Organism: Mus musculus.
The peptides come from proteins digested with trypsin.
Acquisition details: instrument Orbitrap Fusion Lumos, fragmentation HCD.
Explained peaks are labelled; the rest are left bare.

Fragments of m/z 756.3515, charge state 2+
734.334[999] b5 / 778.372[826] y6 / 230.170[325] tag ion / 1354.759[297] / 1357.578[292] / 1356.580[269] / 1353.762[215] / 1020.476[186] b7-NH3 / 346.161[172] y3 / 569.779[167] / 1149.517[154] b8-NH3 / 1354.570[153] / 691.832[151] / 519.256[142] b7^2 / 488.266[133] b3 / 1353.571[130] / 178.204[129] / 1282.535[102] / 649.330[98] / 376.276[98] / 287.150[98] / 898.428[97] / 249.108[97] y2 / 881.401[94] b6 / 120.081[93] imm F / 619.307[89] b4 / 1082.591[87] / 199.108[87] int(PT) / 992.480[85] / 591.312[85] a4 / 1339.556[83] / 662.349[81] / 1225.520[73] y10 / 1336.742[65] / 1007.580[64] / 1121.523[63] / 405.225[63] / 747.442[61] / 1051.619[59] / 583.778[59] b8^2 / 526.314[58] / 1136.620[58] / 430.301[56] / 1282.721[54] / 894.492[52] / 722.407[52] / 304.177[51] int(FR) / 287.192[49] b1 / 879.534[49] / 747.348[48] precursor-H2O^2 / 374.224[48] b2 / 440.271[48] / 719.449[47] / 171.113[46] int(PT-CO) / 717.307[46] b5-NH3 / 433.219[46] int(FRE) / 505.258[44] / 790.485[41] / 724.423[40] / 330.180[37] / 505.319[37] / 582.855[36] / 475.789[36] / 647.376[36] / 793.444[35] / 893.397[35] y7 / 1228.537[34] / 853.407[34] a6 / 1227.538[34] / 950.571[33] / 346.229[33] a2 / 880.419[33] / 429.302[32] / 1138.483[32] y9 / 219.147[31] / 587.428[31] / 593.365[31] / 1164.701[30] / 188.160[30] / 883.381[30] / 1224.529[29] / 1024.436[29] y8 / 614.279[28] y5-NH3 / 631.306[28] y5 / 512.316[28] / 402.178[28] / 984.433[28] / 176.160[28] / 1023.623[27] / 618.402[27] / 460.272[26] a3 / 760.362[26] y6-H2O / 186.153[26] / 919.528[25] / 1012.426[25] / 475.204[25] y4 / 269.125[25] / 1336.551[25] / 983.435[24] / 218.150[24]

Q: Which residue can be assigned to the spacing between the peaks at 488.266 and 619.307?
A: The two peaks differ by 131.041; this matches methionine (M), residue mass 131.040.

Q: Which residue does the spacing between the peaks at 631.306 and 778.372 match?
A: Observed difference: 147.066. Matching residue: phenylalanine (F). Residue mass: 147.068.

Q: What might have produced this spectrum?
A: [TMT6plex]-GSNMDFREPTE, very high, 99%

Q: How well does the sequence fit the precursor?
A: The calculated m/z comes out at 756.3535, for an error of -2.7 ppm.

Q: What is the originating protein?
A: Eukaryotic translation initiation factor 4H (Eif4h, Q9WUK2), residues 192 to 202; it is shared, with other genes numbering 1.

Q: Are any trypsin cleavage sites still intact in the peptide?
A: 1 in total, after R7.